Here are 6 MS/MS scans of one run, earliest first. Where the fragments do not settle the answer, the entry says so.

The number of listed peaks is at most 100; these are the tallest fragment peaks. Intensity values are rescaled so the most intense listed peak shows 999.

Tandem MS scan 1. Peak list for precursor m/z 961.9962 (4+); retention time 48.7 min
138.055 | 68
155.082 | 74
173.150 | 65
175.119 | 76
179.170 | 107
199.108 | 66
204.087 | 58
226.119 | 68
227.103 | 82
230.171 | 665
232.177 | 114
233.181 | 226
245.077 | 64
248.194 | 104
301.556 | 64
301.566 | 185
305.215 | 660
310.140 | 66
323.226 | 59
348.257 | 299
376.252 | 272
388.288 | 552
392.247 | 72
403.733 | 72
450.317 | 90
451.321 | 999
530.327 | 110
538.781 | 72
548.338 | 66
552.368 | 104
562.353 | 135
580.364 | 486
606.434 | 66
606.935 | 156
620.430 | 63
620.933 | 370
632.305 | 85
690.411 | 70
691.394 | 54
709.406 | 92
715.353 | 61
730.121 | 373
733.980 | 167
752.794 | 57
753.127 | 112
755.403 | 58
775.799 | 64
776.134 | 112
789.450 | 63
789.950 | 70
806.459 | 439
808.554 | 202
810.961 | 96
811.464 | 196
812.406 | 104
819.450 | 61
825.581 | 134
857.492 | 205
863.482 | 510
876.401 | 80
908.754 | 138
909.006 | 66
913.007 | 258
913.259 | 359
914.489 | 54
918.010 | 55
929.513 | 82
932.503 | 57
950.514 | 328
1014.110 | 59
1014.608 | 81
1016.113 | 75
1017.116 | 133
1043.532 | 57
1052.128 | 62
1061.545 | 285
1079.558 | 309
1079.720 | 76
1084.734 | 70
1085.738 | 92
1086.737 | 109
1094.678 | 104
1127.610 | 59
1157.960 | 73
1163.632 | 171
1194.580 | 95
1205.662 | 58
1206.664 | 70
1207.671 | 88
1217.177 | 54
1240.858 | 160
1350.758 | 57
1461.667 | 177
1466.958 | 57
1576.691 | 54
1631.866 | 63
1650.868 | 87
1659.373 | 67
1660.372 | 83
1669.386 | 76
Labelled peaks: 451.321 (y1), 580.364 (y2), 709.406 (y3), 806.459 (y4), 403.733 (y4++), 863.482 (y5), 950.514 (y6), 1079.558 (y7), 1194.580 (y8), 376.252 (b1), 808.554 (b2), 1240.858 (b3), 620.933 (b3++), 1466.958 (b5), 733.980 (b5++), 1094.678 (b9++), 730.121 (b9+++), 562.353 (y2-H2O), 691.394 (y3-H2O), 932.503 (y6-H2O), 1061.545 (y7-H2O), 348.257 (a1), 305.215 (intact tag)
Peptide candidates:
  [TMTpro]-AK[TMTpro]K[TMTpro]PESSK[TMTpro]DS[Phospho]S[Phospho]EDESGPEEK[TMTpro], uncertain, 55%
  [TMTpro]-AK[TMTpro]K[TMTpro]PESS[Phospho]K[TMTpro]DS[Phospho]SEDESGPEEK[TMTpro], outside chance, 10%
  [TMTpro]-AK[TMTpro]K[TMTpro]PES[Phospho]S[Phospho]K[TMTpro]DSSEDESGPEEK[TMTpro], outside chance, 10%
  [TMTpro]-AK[TMTpro]K[TMTpro]PESS[Phospho]K[TMTpro]DSS[Phospho]EDESGPEEK[TMTpro], outside chance, 10%
  something unlisted, outside chance, 15%
The doubt is over which residue is modified.

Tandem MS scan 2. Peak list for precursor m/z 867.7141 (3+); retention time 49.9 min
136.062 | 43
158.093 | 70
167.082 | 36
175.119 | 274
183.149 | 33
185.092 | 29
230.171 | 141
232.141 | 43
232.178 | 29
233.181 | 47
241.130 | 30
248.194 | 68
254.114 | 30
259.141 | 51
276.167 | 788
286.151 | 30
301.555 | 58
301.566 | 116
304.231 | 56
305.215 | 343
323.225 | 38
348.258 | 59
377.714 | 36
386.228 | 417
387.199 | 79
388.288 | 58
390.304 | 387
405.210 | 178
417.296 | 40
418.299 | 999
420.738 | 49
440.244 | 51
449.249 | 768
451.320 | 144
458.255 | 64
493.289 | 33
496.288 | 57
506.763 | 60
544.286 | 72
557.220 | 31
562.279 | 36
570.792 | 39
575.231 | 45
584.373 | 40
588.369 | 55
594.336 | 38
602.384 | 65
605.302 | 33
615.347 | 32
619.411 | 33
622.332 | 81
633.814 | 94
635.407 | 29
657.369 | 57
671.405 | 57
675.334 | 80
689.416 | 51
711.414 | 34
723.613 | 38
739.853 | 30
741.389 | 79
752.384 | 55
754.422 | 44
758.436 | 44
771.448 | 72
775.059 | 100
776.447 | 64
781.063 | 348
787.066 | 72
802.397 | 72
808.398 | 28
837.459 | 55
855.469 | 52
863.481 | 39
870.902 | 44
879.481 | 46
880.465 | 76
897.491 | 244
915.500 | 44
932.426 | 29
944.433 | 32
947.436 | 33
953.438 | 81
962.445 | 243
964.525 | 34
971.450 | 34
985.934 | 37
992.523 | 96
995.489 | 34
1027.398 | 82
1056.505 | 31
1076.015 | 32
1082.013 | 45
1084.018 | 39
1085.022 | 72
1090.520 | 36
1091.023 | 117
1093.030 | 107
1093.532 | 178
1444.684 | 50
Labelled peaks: 175.119 (y1), 276.167 (y2), 405.210 (y3), 771.448 (y6), 386.228 (y6++), 418.299 (b1), 602.384 (b3), 689.416 (b4), 776.447 (b5), 863.481 (b6), 992.523 (b7), 158.093 (y1-NH3), 259.141 (y2-NH3), 387.199 (y3-H2O), 544.286 (y4-NH3), 657.369 (y5-NH3), 754.422 (y6-NH3), 377.714 (y6-NH3++), 420.738 (y7-H3PO4++), 897.491 (y8-H3PO4), 449.249 (y8-H3PO4++), 506.763 (y9-H3PO4++), 570.792 (y10-H3PO4++), 584.373 (b3-H2O), 671.405 (b4-H2O), 758.436 (b5-H2O), 390.304 (a1), 964.525 (a7), 167.082 (PS-H2O internal), 185.092 (PS internal), 286.151 (RE internal), 496.288 (PLRE internal), 575.231 (PSSSSE internal), 305.215 (intact tag)
Peptide candidates:
  [TMTpro]-LPSSSSEM[Oxidation]GS[Phospho]QDGS[Phospho]PLRETR, secure, 98%
Modified residues: a TMTpro tag on the N-terminus, oxidation on M8, phosphorylation on S10 and phosphorylation on S14

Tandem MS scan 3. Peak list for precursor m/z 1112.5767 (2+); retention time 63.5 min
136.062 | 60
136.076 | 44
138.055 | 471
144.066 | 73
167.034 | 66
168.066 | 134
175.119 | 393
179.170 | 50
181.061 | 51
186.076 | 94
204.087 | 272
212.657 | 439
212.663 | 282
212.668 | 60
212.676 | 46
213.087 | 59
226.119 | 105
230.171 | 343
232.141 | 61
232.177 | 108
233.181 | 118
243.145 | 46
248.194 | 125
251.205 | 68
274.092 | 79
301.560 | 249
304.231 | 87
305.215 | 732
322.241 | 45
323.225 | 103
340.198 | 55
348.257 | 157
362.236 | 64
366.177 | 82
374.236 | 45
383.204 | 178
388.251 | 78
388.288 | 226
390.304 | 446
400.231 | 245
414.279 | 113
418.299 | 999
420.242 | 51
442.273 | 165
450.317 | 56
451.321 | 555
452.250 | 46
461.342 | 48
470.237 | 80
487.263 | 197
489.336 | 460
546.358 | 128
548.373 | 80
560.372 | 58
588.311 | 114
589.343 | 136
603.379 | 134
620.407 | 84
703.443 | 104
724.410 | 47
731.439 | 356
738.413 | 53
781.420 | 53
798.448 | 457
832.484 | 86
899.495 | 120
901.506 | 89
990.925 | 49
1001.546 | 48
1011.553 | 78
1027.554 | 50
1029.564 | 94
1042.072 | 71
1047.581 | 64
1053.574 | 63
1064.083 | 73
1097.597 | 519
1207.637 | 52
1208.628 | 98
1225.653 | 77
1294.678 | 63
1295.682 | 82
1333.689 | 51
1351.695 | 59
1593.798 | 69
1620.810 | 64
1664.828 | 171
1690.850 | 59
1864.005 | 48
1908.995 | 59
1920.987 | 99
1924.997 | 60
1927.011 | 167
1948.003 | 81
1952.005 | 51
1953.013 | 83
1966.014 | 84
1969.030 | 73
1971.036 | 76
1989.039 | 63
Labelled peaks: 175.119 (y1), 400.231 (y3), 487.263 (y4), 588.311 (y5), 798.448 (y7), 899.495 (y8), 1097.597 (y10), 1225.653 (y11), 418.299 (b1), 489.336 (b2), 546.358 (b3), 603.379 (b4), 731.439 (b5), 832.484 (b6), 383.204 (y3-NH3), 470.237 (y4-NH3), 781.420 (y7-NH3), 1207.637 (y11-H2O), 1208.628 (y11-NH3), 1294.678 (y12-H3PO4), 901.506 (b7-H3PO4), 1029.564 (b8-H3PO4), 390.304 (a1), 461.342 (a2), 703.443 (a5), 305.215 (intact tag), 1295.682 (y12-H3PO4 13C)
Peptide candidates:
  [TMTpro]-LAGGQTS[Phospho]QPTTPLTSPQR, probable, 90%
Modified residues: a TMTpro tag on the N-terminus and phosphorylation on S7

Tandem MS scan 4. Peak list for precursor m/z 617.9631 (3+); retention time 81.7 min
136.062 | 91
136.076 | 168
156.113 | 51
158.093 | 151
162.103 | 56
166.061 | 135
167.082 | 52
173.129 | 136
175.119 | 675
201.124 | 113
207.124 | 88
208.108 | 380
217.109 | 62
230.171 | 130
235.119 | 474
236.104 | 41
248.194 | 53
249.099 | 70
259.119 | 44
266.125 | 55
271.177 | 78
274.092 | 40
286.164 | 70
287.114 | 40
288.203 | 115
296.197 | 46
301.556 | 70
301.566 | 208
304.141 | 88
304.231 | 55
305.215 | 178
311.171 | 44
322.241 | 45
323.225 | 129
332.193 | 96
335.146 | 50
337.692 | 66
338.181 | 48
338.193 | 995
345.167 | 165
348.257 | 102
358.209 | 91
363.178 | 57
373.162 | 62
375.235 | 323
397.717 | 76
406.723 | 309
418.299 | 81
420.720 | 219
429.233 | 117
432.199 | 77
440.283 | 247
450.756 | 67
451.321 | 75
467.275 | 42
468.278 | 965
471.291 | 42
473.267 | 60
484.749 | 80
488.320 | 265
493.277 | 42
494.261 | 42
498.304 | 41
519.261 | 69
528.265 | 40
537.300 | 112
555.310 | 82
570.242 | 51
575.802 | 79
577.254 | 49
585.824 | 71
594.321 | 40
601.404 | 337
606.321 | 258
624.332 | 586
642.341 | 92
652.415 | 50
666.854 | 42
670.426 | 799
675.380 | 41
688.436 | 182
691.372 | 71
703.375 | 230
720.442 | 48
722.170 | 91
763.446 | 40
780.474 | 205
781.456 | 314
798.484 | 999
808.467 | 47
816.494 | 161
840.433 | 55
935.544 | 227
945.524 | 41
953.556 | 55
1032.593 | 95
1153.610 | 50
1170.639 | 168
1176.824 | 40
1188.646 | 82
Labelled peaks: 175.119 (y1), 288.203 (y2), 375.235 (y3), 488.320 (y4), 601.404 (y5), 468.278 (b1), 555.310 (b2), 158.093 (y1-NH3), 271.177 (y2-NH3), 358.209 (y3-NH3), 471.291 (y4-NH3), 670.426 (y6-H3PO4), 798.484 (y7-H3PO4), 935.544 (y8-H3PO4), 1032.593 (y9-H3PO4), 537.300 (b2-H2O), 624.332 (b3-H3PO4), 577.254 (b7-H3PO4++), 440.283 (a1), 173.129 (LS-CO internal), 201.124 (LS internal), 207.124 (PH-CO internal), 235.119 (PH internal), 266.125 (HQ internal), 363.178 (PHQ internal), 136.076 (imm. Y), 305.215 (intact tag)
Peptide candidates:
  [TMTpro]-YSS[Phospho]PHQS[Phospho]LLSIR, secure, 98%
Modified residues: a TMTpro tag on the N-terminus, phosphorylation on S3 and phosphorylation on S7

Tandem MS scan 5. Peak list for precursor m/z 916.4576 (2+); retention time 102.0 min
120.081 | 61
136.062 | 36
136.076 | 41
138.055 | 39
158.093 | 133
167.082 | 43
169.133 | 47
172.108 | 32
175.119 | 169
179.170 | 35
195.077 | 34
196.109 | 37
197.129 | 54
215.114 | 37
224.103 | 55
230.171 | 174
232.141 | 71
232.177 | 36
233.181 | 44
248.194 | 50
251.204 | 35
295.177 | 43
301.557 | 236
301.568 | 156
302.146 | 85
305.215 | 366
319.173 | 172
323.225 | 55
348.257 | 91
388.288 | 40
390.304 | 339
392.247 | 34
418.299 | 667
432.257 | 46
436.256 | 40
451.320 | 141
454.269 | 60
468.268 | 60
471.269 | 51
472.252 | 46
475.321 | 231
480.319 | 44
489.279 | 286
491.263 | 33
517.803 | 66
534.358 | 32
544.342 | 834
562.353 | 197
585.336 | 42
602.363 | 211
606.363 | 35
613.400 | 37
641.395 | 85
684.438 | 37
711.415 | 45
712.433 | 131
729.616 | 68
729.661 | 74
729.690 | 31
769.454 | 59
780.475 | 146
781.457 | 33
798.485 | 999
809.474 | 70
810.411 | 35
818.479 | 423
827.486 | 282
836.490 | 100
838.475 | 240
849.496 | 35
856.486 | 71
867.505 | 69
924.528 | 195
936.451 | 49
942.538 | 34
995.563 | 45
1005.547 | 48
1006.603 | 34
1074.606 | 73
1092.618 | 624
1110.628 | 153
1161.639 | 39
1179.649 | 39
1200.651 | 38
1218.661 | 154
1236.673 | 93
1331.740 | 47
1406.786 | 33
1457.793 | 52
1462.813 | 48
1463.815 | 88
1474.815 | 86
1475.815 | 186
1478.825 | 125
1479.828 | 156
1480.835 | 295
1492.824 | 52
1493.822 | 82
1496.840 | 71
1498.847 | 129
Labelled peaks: 175.119 (y1), 232.141 (y2), 319.173 (y3), 432.257 (y4), 489.279 (y5), 602.363 (y6), 798.485 (y8), 418.299 (b1), 475.321 (b2), 810.411 (b5), 158.093 (y1-NH3), 215.114 (y2-NH3), 302.146 (y3-NH3), 471.269 (y5-H2O), 472.252 (y5-NH3), 585.336 (y6-NH3), 780.475 (y8-H2O), 781.457 (y8-NH3), 867.505 (y9-H3PO4), 924.528 (y10-H3PO4), 995.563 (y11-H3PO4), 1092.618 (y12-H3PO4), 544.342 (b3-H3PO4), 641.395 (b4-H3PO4), 712.433 (b5-H3PO4), 769.454 (b6-H3PO4), 936.451 (b7-H3PO4), 390.304 (a1), 169.133 (PV-CO internal), 197.129 (PV internal), 480.319 (PVLGI internal), 305.215 (intact tag)
Peptide candidates:
  [TMTpro]-LGS[Phospho]PAGS[Phospho]PVLGISGR, secure, 99%
Modified residues: a TMTpro tag on the N-terminus, phosphorylation on S3 and phosphorylation on S7

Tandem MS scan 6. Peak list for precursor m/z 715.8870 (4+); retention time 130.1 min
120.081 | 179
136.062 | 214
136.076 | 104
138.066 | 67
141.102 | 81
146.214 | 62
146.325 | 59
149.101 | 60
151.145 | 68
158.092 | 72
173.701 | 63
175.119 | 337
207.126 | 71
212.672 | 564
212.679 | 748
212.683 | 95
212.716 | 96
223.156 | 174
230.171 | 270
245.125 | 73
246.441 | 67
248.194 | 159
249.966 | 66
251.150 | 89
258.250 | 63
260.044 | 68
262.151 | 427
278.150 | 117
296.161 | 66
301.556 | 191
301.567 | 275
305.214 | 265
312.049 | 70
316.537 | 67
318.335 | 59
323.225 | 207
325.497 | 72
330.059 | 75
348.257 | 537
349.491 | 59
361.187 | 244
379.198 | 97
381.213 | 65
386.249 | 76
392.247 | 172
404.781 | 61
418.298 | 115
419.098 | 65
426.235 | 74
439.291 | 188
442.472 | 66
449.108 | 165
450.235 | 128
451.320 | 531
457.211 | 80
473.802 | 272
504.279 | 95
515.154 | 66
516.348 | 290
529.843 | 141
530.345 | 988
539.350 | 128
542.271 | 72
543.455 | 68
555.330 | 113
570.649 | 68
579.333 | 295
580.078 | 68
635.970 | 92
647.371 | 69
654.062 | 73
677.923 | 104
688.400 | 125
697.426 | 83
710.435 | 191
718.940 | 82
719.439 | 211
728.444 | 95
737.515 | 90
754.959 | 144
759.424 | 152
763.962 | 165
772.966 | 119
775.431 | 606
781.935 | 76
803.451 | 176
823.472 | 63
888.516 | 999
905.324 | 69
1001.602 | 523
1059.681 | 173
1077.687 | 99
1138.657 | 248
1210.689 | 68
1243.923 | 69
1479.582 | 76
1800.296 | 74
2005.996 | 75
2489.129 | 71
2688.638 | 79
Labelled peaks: 175.119 (y1), 262.151 (y2), 504.279 (y4), 688.400 (y6), 775.431 (y7), 888.516 (y8), 1001.602 (y9), 1138.657 (y10), 803.451 (y15++), 737.515 (b1), 404.781 (b2++), 158.092 (y1-NH3), 245.125 (y2-NH3), 439.291 (b3-H3PO4++), 579.333 (b5-H3PO4++), 278.150 (PPT-H2O internal), 296.161 (PPT internal), 305.214 (intact tag)
Peptide candidates:
  [TMTpro]-K[TMTpro]AS[Phospho]S[Phospho]LPPTTAHILSALLESR, favoured, 65%
  [TMTpro]-K[TMTpro]AS[Phospho]SLPPTT[Phospho]AHILSALLESR, outside chance, 15%
  [TMTpro]-K[TMTpro]AS[Phospho]SLPPT[Phospho]TAHILSALLESR, outside chance, 15%
The doubt is over which residue is modified.

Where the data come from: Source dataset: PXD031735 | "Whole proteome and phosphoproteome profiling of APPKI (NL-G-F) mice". Sample organism: Mus musculus. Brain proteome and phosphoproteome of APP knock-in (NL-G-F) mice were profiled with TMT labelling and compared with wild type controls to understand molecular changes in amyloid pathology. Sample conditions: material: brain. The proteins had been digested by trypsin. Precursors were fragmented using HCD; instrument: Q Exactive HF.